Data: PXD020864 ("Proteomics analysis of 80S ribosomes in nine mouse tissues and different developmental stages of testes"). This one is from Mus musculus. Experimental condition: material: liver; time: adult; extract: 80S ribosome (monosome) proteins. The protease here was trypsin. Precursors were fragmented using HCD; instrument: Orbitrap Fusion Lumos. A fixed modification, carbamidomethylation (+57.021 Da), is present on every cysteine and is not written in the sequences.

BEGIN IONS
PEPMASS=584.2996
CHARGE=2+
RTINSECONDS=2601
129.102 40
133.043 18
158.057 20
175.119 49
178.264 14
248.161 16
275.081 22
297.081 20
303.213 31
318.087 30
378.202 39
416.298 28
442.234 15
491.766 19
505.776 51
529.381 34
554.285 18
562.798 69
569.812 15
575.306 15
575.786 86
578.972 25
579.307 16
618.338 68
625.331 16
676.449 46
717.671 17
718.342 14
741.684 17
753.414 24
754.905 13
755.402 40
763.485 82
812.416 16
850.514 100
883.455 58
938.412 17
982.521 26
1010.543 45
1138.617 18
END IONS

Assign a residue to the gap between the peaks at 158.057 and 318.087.
Spacing 160.030 -> cysteine (C) with carbamidomethylation, residue mass 160.031.

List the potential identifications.
(+43.01)-NCSSFLIKR
Posterior probability: 90%

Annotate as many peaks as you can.
175.119 is y1, 303.213 is y2, 416.298 is y3, 529.381 is y4, 676.449 is y5, 763.485 is y6, 850.514 is y7, 1010.543 is y8, 505.776 is y8^2, 158.057 is b1, 318.087 is b2, 575.786 is prec-NH3^2, 133.043 is Imm-C(cam)

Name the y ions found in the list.
y1, y2, y3, y4, y5, y6, y7 and y8.

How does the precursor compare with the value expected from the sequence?
The theoretical value, m/z 584.3006, yields a relative error of -1.7 ppm.

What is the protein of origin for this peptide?
Large ribosomal subunit protein eL28 (Rpl28, P41105), residues 12 to 20.